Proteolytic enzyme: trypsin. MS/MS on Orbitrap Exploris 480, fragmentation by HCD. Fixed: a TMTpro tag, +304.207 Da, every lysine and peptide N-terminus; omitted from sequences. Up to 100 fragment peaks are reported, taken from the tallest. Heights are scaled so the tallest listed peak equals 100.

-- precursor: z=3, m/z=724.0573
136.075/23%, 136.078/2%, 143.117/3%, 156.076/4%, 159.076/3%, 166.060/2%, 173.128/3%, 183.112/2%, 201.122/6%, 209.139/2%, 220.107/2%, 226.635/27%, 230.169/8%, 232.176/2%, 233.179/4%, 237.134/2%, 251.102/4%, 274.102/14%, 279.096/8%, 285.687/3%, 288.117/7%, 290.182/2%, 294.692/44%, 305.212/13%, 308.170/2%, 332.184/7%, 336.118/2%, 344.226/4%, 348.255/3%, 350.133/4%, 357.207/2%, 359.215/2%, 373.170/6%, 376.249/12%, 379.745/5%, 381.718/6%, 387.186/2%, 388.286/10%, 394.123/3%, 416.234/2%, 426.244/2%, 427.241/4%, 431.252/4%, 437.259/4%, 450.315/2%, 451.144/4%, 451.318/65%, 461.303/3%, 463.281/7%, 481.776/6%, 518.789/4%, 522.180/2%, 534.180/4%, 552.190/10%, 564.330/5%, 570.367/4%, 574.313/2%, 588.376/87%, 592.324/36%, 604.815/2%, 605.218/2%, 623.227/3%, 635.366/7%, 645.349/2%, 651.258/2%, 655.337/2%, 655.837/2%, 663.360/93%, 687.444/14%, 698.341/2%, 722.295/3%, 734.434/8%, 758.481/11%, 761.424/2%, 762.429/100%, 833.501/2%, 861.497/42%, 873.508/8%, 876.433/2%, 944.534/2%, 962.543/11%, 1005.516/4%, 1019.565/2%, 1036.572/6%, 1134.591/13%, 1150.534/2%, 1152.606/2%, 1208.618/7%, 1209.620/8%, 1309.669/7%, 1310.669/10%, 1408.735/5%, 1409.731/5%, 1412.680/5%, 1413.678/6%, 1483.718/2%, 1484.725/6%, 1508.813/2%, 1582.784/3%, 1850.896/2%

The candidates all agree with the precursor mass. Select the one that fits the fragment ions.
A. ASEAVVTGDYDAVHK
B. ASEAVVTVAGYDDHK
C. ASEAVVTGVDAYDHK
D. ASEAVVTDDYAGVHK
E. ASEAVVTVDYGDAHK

ASEAVVTGDYDAVHK, labeled A.

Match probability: 99%
Ion assignments: 136.075 [imm Y]; 159.076 [internal TG]; 173.128 [internal VT-28]; 183.112 [internal VT-18]; 201.122 [internal VT]; 209.139 [internal VH-28]; 237.134 [internal VH]; 251.102 [internal DY-28]; 274.102 [internal TGD]; 279.096 [internal DY]; 288.117 [internal SEA]; 294.692 [y2(2+)]; 305.212 [whole tag]; 308.170 [internal AVH]; 336.118 [internal GDY]; 344.226 [y3(2+)]; 348.255 [a1]; 350.133 [internal YDA]; 373.170 [internal VTGD]; 376.249 [b1]; 379.745 [y4(2+)]; 387.186 [internal SEAV]; 394.123 [internal DYD]; 437.259 [y5(2+)]; 451.144 [internal GDYD]; 451.318 [y1]; 463.281 [b2]; 518.789 [y6(2+)]; 564.330 [a3]; 570.367 [y2-18]; 574.313 [b3-18]; 588.376 [y2]; 592.324 [b3]; 604.815 [y8(2+)]; 635.366 [a4]; 645.349 [b4-18]; 655.337 [y9(2+)]; 655.837 [y9(2+) iso1]; 663.360 [b4]; 687.444 [y3]; 734.434 [a5]; 758.481 [y4]; 762.429 [b5]; 833.501 [a6]; 861.497 [b6]; 873.508 [y5]; 944.534 [b7-18]; 962.543 [b7]; 1019.565 [b8]; 1036.572 [y6]; 1134.591 [b9]; 1208.618 [y8]; 1209.620 [y8 iso1]; 1309.669 [y9]; 1310.669 [y9 iso1]; 1408.735 [y10]; 1409.731 [y10 iso1]; 1412.680 [b11]; 1413.678 [b11 iso1]; 1483.718 [b12]; 1582.784 [b13]